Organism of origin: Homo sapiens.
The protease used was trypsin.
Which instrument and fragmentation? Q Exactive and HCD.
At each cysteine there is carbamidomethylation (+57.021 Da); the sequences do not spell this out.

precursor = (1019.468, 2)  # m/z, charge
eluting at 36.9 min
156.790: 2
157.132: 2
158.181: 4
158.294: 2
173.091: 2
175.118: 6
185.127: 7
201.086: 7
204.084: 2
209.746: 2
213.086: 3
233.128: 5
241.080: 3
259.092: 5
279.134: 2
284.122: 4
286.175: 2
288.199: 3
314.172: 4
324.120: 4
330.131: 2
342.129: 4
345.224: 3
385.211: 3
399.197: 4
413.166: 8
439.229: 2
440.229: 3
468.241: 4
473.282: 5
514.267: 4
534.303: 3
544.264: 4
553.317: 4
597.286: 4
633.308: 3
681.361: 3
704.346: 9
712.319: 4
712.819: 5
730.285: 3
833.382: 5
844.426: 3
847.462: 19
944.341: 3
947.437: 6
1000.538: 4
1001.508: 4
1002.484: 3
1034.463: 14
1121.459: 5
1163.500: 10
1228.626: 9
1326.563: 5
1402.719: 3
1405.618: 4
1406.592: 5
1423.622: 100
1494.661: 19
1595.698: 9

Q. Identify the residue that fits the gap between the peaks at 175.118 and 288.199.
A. Observed difference: 113.081. Matching residue: leucine or isoleucine (L/I). Residue mass: 113.084.

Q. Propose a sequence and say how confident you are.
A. LAEETAPYESNEACGQLR
Conf.: 99%

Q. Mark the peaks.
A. a2 = 157.132 | int. TA = 173.091 | y1 = 175.118 | b2 = 185.127 | int. AE = 201.086 | int. EE-H2O = 241.080 | int. EE = 259.092 | a3 = 286.175 | y2 = 288.199 | b3 = 314.172 | y4 = 473.282 | b5 = 544.264 | b6-H2O = 597.286 | y5 = 633.308 | y6 = 704.346 | y12^2+ = 712.319 | y12^2+ isotope = 712.819 | y7 = 833.382 | y8 = 947.437 | y9 = 1034.463 | y10 = 1163.500 | y11 = 1326.563 | b13 = 1405.618 | y12-NH3 = 1406.592 | y12 = 1423.622 | y13 = 1494.661 | y14 = 1595.698

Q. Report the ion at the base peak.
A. Ion: y12. m/z: 1423.622. Corresponds to the last 12 residues (PYESNEACGQLR), charge 1+.

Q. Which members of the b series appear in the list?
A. b2, b3, b5 and b13.

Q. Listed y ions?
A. y1, y2, y4, y5, y6, y7, y8, y9, y10, y11, y12, y13 and y14.